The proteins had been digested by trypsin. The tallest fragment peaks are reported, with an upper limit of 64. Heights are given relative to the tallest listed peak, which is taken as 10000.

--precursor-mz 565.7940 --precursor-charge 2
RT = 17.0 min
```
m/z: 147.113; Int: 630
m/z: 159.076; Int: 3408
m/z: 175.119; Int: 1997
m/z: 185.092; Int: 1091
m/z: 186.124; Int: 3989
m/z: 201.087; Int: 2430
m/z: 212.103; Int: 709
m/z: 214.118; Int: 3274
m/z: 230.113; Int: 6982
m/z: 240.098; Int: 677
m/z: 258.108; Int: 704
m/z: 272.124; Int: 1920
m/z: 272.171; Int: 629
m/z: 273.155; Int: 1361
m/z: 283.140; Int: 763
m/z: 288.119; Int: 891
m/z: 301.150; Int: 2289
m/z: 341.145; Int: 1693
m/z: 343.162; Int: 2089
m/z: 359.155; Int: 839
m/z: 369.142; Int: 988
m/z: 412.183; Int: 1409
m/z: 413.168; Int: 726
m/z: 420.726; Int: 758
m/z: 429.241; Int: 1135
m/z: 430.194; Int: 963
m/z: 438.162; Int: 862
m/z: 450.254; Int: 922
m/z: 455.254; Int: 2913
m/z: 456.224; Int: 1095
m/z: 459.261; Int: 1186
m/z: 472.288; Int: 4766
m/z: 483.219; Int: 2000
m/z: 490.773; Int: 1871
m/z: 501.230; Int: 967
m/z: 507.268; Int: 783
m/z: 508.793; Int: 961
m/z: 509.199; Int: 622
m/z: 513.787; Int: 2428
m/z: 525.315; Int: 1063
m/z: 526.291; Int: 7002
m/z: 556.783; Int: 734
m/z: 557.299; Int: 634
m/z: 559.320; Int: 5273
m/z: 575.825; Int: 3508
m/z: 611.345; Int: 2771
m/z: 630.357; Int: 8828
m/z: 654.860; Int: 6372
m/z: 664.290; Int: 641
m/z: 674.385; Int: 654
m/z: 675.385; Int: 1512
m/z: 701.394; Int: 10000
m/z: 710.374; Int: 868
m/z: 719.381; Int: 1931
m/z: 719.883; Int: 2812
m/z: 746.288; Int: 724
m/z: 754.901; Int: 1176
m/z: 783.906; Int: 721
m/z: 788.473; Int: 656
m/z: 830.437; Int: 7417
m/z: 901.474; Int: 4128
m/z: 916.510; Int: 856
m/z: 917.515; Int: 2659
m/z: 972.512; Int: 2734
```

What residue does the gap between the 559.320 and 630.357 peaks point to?
A residue mass of 71.037, that of alanine (A), matches the observed gap of 71.037.

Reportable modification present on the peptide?
None.

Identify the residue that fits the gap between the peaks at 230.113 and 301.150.
It works out to 71.037, which fits alanine (A) (residue mass 71.037).

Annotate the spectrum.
{"175.119": "y1", "472.288": "y4", "559.320": "y5", "630.357": "y6", "701.394": "y7", "830.437": "y8", "901.474": "y9", "972.512": "y10", "159.076": "b2", "230.113": "b3", "301.150": "b4", "430.194": "b5", "501.230": "b6", "212.103": "b3-H2O", "283.140": "b4-H2O", "412.183": "b5-H2O", "483.219": "b6-H2O", "273.155": "a4", "556.783": "precursor-H2O(2+)", "185.092": "internal-SP", "201.087": "internal-AE", "214.118": "internal-AAA", "272.124": "internal-AAE", "343.162": "internal-AAAE", "359.155": "internal-EAAS"}

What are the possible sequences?
SAAAEAASPSIR
Probability correct: 0.99

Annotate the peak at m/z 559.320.
m/z 559.320 corresponds to y5, i.e. the last 5 residues (SPSIR), charge 1+.

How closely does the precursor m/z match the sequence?
Calc. m/z 565.7937, error +0.6 ppm.